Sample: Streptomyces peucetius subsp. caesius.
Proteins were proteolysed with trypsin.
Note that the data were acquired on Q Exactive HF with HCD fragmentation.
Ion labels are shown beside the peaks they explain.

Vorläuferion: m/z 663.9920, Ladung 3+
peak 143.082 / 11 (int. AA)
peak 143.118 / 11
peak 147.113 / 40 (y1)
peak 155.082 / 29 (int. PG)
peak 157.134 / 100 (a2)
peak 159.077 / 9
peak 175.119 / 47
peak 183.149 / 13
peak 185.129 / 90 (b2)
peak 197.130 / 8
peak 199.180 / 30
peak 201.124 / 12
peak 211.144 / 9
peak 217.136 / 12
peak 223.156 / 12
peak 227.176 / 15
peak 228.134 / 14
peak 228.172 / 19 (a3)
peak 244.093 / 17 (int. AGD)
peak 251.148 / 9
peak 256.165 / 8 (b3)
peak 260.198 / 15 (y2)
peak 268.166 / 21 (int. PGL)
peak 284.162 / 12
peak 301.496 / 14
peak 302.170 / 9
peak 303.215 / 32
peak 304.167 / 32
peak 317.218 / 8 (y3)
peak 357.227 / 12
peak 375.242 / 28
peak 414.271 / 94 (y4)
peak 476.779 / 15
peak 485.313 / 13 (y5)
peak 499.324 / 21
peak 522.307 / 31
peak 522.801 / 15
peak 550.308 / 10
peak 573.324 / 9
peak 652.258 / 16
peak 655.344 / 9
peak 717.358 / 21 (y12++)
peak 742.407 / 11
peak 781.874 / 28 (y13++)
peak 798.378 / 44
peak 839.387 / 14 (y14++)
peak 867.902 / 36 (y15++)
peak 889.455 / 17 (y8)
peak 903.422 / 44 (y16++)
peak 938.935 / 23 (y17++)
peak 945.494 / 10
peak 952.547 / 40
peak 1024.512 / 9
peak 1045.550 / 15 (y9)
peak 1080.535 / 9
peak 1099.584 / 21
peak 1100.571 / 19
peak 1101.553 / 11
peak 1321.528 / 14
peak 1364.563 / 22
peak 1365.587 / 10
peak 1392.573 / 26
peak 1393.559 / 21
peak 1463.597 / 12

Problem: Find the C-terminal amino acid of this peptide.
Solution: Residue: lysine (K).

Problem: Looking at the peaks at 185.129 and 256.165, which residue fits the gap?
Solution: Difference 71.036, in line with alanine (A) (residue mass 71.037).

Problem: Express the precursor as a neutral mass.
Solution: The calculation (m/z − 1.00728) × 3 returns 1988.954 Da.

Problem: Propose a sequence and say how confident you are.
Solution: IAAGDEC(cam)EVRPFC(cam)APGLK (prob. 0.99)
Probably mixed in: VKFPINEPAIAK, charge 2, m/z 663.90; its peaks: b3 375.242, y5 499.324, y7 742.407, y9 952.547